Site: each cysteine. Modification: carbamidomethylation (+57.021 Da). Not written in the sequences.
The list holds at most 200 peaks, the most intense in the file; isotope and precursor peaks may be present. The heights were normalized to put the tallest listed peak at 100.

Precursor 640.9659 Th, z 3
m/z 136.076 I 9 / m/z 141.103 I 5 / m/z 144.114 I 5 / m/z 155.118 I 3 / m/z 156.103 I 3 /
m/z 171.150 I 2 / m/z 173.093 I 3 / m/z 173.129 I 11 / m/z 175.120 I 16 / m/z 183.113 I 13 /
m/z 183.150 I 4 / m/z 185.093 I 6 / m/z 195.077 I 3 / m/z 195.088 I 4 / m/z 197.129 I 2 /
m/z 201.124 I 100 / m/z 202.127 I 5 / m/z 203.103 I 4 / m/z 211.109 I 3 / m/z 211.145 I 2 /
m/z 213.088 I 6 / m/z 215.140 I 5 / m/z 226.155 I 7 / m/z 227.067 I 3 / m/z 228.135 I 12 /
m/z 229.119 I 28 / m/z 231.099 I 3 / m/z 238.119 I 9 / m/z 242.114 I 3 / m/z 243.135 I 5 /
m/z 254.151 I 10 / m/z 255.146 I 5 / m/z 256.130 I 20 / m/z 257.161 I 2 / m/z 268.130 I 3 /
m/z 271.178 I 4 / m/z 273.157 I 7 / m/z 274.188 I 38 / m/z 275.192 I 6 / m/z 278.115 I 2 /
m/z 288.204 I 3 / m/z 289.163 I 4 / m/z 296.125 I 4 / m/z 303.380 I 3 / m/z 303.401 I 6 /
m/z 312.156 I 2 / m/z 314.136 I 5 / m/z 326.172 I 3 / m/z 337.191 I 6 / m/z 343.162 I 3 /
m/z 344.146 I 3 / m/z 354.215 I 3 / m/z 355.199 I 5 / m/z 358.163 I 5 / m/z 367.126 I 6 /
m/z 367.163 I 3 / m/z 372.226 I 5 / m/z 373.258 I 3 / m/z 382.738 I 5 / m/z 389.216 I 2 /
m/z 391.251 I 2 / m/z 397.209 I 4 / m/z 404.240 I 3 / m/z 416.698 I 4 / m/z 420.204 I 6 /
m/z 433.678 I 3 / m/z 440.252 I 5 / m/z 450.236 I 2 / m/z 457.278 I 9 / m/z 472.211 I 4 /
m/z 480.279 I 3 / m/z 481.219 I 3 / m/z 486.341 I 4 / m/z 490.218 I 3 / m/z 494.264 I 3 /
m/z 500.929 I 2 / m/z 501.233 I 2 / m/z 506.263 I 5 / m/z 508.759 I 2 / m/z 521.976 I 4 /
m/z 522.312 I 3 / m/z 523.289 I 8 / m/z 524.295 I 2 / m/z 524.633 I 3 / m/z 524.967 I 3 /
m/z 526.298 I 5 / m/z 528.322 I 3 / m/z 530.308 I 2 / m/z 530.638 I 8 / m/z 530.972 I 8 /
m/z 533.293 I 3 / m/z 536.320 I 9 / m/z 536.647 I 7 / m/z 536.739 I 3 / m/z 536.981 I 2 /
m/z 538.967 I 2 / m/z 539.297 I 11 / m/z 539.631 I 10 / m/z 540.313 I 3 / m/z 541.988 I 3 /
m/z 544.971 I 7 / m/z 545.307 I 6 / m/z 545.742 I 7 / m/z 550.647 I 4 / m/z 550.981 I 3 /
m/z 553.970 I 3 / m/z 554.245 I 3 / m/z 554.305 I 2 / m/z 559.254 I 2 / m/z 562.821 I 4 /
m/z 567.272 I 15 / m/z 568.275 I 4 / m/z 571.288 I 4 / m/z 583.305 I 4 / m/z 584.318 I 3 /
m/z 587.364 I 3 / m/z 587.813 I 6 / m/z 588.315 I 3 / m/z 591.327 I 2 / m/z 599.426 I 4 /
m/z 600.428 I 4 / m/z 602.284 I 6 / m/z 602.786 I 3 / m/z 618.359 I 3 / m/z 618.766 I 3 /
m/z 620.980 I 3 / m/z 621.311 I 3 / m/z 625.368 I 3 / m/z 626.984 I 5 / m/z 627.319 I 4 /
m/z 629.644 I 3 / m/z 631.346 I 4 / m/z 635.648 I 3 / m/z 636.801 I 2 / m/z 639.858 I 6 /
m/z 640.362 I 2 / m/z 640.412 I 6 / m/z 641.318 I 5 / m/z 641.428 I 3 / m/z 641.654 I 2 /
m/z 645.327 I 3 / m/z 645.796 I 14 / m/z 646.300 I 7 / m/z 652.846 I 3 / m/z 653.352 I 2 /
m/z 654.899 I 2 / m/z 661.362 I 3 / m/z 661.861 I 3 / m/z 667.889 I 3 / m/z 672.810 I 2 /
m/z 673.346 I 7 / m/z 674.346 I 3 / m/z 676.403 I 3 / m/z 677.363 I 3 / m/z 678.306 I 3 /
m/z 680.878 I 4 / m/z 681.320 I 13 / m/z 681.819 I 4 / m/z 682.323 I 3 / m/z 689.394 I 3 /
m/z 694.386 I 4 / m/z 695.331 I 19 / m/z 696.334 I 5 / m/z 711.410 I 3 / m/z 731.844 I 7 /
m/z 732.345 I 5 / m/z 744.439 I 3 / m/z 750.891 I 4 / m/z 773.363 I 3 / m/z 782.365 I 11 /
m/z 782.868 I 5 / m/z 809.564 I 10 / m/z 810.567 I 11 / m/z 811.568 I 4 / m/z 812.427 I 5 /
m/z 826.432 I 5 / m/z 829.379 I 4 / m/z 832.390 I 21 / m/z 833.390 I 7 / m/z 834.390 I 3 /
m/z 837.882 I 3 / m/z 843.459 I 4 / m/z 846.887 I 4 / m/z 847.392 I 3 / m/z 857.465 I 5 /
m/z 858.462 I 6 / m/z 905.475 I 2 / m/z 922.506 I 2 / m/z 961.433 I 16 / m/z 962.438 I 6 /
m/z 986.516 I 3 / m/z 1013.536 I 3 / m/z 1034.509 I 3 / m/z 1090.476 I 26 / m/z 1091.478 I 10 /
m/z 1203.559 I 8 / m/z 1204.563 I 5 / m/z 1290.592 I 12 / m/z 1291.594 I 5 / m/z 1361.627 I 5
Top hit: DLETTASIEEHQFMNR (confidence 99%)
Modifications: none
Calculated mass: 1919.8683 Da
Precursor error: +3.9 ppm
Cleavages seen: 14 of 15
Organism: Methanococcus maripaludis
Order taken from the database: D1-L2
Peak annotations:
| m/z | ion |
|---|---|
| 173.09 | int(TA) |
| 175.12 | y1 |
| 185.09 | int(TT-H2O) |
| 201.12 | a2 |
| 202.13 | a2 isotope |
| 203.10 | int(TT) |
| 211.11 | b2-H2O |
| 213.09 | int(ET-H2O) |
| 215.14 | int(LE-CO) |
| 229.12 | b2 |
| 231.10 | int(ET) |
| 243.14 | int(LE) |
| 289.16 | y2 |
| 358.16 | b3 |
| 416.70 | y6++ |
| 420.20 | y3 |
| 472.21 | y7-H2O++ |
| 481.22 | y7++ |
| 536.74 | y8-H2O++ |
| 545.74 | y8++ |
| 567.27 | y4 |
| 568.28 | y4 isotope |
| 602.28 | y9++ |
| 602.79 | y9++ isotope |
| 645.80 | y10++ |
| 646.30 | y10++ isotope |
| 672.81 | y11-NH3++ |
| 678.31 | y5-NH3 |
| 681.32 | y11++ |
| 681.82 | y11++ isotope |
| 682.32 | y11++ 2nd isotope |
| 695.33 | y5 |
| 696.33 | y5 isotope |
| 731.84 | y12++ |
| 732.35 | y12++ isotope |
| 773.36 | y13-H2O++ |
| 782.37 | y13++ |
| 782.87 | y13++ isotope |
| 832.39 | y6 |
| 833.39 | y6 isotope |
| 834.39 | y6 2nd isotope |
| 837.88 | y14-H2O++ |
| 846.89 | y14++ |
| 847.39 | y14++ isotope |
| 961.43 | y7 |
| 962.44 | y7 isotope |
| 1090.48 | y8 |
| 1091.48 | y8 isotope |
| 1203.56 | y9 |
| 1204.56 | y9 isotope |
| 1290.59 | y10 |
| 1291.59 | y10 isotope |
| 1361.63 | y11 |

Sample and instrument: Sample species: Methanococcus maripaludis. The enzyme used for digestion was trypsin. Mass spectrometer Q Exactive, fragmentation HCD.